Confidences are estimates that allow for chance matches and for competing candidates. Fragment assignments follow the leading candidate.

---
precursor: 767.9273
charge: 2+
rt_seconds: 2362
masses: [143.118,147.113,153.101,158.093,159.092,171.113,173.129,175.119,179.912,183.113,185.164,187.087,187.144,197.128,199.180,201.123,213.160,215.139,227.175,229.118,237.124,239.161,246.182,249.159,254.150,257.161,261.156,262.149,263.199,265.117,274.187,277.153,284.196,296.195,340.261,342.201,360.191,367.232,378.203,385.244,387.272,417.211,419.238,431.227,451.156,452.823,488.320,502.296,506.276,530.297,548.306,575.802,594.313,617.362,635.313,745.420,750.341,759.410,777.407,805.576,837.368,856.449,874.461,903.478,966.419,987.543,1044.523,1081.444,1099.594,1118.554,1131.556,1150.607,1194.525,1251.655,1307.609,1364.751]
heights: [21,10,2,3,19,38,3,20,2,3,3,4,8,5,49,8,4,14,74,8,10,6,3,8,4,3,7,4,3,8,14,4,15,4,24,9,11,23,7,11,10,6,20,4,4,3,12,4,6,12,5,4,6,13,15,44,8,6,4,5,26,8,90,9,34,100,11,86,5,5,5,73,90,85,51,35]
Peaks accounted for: 143.118 [a2]; 153.101 [b2-H2O]; 158.093 [y1-NH3]; 171.113 [b2]; 175.119 [y1]; 185.164 [VL-CO internal]; 187.144 [LT-CO internal]; 197.128 [LT-H2O internal]; 213.160 [VL internal]; 215.139 [LT internal]; 237.124 [TY-CO internal]; 249.159 [YL-CO internal]; 257.161 [y2-NH3]; 265.117 [TY internal]; 274.187 [y2]; 277.153 [YL internal]; 284.196 [b3]; 360.191 [LTY-H2O internal]; 367.232 [b4-H2O]; 378.203 [LTY internal]; 385.244 [b4]; 387.272 [y3]; 488.320 [y4]; 530.297 [b5-H2O]; 548.306 [b5]; 575.802 [y9 2+]; 617.362 [y5]; 745.420 [y6]; 759.410 [precursor-NH3 2+]; 856.449 [y7-H2O]; 874.461 [y7]; 987.543 [y8]; 1131.556 [b10-NH3]; 1150.607 [y9]; 1251.655 [y10]; 1364.751 [y11]
Rank 1: AVLTYLEQETLVR, probability 99%
Bond coverage: 11 of 12; Precursor neutral mass: 1533.840 Da; Residues whose order the peaks leave open: A1-V2

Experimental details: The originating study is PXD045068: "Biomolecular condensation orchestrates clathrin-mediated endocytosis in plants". organism=Arabidopsis thaliana. Conditions of this sample: strain: PSB-D; material: cell suspension culture. Enzymatic digestion was performed using trypsin. The mass spectrometer was Q Exactive.